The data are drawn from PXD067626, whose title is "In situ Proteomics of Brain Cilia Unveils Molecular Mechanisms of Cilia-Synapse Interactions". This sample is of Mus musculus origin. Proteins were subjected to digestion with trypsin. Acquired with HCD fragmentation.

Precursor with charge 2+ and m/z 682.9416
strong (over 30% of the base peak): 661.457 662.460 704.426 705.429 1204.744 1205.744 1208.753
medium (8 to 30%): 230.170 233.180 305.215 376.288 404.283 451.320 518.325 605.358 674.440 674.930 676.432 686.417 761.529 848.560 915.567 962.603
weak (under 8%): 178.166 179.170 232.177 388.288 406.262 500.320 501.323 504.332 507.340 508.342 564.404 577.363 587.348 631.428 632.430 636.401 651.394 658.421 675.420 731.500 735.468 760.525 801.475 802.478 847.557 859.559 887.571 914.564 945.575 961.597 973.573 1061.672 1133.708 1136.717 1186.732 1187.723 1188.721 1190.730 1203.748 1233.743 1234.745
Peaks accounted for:
mz,ion
305.215,tag ion
376.288,a1
404.283,b1
451.320,y1
500.320,b2-H2O
518.325,b2
564.404,y2
577.363,a3
587.348,b3-H2O
605.358,b3
661.457,y3
676.432,a4
686.417,b4-H2O
704.426,b4
760.525,y4
801.475,b5
847.557,y5
914.564,b6
961.597,y6
Possible identities:
1) (tmtpro)-VNSVPLK(tmtpro) - 99%
Modified residues: a TMTpro tag on the N-terminus and a TMTpro tag on K7
Chemical formula: C50[13C]14H111N11[15N]4O16
Calculated monoisotopic mass: 1363.8684 Da
Error: +0.2 ppm
Intensity explained: 38%
Cleavages seen: 6 of 6
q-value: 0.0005
Protein: TBC1 domain family, member 22B (Tbc1d22b, Q80VE5)
Protein positions: 46-52
Taxon: Mus musculus
Measured neutral mass: 1363.869 Da
Order not fixed by the main ion series: none